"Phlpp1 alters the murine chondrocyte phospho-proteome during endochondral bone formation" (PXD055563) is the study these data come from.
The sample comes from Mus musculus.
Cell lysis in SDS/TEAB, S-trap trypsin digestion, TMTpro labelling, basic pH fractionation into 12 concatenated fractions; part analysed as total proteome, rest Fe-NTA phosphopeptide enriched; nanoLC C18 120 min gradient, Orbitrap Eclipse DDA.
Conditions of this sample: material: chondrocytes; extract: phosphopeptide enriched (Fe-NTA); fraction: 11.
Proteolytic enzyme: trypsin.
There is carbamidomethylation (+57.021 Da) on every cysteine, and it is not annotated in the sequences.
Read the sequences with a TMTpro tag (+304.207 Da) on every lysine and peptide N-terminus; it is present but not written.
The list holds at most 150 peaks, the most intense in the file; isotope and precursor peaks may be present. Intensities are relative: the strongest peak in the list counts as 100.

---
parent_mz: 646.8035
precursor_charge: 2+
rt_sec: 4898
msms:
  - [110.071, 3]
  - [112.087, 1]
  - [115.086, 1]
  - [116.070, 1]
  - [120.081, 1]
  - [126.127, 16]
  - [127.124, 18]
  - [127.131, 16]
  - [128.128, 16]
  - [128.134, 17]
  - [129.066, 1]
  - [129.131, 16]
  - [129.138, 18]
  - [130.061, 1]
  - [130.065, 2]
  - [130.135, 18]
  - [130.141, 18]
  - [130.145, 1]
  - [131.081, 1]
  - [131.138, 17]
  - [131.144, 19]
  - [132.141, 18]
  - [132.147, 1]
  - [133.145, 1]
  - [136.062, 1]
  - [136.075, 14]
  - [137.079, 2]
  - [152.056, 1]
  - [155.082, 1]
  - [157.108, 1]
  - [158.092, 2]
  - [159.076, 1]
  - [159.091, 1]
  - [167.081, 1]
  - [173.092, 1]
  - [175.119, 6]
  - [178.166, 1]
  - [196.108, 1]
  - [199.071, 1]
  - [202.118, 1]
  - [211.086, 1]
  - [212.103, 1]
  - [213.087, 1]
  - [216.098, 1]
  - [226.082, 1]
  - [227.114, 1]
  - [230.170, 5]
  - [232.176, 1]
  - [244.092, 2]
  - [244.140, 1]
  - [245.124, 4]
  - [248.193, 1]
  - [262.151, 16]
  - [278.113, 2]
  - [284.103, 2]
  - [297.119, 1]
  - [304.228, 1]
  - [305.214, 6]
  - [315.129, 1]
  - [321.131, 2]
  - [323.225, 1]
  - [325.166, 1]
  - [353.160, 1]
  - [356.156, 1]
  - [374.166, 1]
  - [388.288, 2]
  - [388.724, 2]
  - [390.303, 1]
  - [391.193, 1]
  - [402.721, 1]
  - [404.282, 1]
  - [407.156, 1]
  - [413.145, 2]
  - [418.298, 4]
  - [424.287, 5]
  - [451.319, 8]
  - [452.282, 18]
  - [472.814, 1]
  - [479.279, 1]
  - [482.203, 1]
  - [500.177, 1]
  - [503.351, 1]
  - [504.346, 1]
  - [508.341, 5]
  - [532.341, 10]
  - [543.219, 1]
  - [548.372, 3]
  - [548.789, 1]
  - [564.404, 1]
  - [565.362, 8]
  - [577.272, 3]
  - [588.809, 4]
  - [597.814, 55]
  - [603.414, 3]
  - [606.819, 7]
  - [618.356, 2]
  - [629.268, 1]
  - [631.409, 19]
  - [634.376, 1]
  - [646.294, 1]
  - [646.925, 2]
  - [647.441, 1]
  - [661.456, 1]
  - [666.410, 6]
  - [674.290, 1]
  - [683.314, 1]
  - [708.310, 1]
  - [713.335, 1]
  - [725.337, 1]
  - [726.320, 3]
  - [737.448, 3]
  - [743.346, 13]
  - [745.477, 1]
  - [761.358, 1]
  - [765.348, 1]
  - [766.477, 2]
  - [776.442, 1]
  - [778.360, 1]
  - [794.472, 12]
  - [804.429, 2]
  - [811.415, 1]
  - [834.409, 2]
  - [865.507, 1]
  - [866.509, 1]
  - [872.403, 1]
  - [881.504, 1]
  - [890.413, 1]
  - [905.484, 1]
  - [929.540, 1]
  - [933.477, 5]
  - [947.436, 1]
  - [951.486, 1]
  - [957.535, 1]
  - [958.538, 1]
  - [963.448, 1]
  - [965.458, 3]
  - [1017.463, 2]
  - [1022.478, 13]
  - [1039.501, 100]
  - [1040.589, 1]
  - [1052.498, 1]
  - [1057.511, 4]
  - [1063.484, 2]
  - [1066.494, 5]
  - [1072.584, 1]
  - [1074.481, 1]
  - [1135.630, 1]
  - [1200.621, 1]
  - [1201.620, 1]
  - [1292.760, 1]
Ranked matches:
1. FPS[+79.9663]WESR | 99%
Mods: phosphorylation on S3
Formula: C50[13C]7H83N12[15N]2O18P
Theoretical neutral mass: 1291.5923 Da
Explained intensity: 51%
Backbone bonds with an ion: 5 of 6
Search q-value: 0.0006
Labelled peaks: 112.087 = Imm-R-NH3, 120.081 = Imm-F, 126.127 = reporter ion, 127.124 = reporter ion, 127.131 = reporter ion, 128.128 = reporter ion, 128.134 = reporter ion, 129.131 = reporter ion, 129.138 = reporter ion, 130.135 = reporter ion, 130.141 = reporter ion, 130.145 = reporter ion, 131.138 = reporter ion, 131.144 = reporter ion, 132.141 = reporter ion, 132.147 = reporter ion, 133.145 = reporter ion, 157.108 = y1-H2O+, 158.092 = y1-NH3+, 159.091 = Imm-W, 175.119 = y1+, 244.140 = y2-H2O+, 245.124 = y2-NH3+, 262.151 = y2+, 305.214 = whole tag, 374.166 = y3-NH3+, 391.193 = y3+, 424.287 = a1+, 452.282 = b1+, 577.272 = y4+, 597.814 = p-H3PO4++, 618.356 = b3-H3PO4+, 743.346 = y6-H3PO4+, 804.429 = b4-H3PO4+, 933.477 = b5-H3PO4+
Another precursor seems to contribute: INVYYNEATGGK (3+, m/z 646.36): 451.319 = y1+, 508.341 = y2+, 532.341 = b2+, 565.362 = y3+, 631.409 = b3+, 666.410 = y4+, 737.448 = y5+, 794.472 = b4+, 957.535 = b5+, 1200.621 = b7+